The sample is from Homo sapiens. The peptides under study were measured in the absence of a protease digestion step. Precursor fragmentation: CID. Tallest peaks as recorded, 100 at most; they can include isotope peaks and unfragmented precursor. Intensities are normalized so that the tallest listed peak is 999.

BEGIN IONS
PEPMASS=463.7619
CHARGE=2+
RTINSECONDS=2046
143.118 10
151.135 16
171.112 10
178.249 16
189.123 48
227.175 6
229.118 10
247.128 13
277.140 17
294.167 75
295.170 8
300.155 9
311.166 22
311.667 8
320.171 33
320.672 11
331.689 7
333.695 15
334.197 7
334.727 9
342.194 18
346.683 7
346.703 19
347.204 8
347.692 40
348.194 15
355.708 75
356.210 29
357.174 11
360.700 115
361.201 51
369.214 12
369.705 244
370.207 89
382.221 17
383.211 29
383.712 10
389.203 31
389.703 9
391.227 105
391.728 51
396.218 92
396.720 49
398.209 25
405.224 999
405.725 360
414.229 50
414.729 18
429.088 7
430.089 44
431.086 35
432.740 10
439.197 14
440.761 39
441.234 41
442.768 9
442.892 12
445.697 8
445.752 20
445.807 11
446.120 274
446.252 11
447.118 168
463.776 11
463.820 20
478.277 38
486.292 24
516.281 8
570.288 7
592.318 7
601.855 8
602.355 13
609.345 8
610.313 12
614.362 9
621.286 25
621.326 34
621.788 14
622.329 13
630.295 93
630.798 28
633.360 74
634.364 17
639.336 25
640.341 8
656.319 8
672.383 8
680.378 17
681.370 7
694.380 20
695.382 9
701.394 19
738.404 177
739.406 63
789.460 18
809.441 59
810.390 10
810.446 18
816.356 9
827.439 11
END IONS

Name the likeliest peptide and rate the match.
HRFPTVAV
Posterior probability: 0.99
Close rivals: none found

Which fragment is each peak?
- y2, 189.123
- y5, 486.292
- y6, 633.360
- y7, 789.460
- b2, 294.167
- b3, 441.234
- b5, 639.336
- b5^2+, 320.171
- b6, 738.404
- b6^2+, 369.705
- b7, 809.441
- b7^2+, 405.224
- y2-18, 171.112
- b2-17, 277.140
- b5-18, 621.326
- b5-18^2+, 311.166
- b6-18^2+, 360.700
- b7-18^2+, 396.218
- internal PTVA, 369.214
- b2 isotope, 295.170
- b5-18^2+ isotope, 311.667
- b5^2+ isotope, 320.672
- b6-18^2+ isotope, 361.201
- b6^2+ isotope, 370.207
- b7-18^2+ isotope, 396.720
- b7^2+ isotope, 405.725
- b5-18 isotope, 622.329
- y6 isotope, 634.364
- b5 isotope, 640.341
- b6 isotope, 739.406
- b7 isotope, 810.446

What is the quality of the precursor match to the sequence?
That is an error of -4.5 ppm, since the calculated m/z is 463.7640.

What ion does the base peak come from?
Ion: b7^2+. m/z: 405.224. Corresponds to the first 7 residues (HRFPTVA), charge 2+.

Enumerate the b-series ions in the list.
b2, b3, b5, b6 and b7.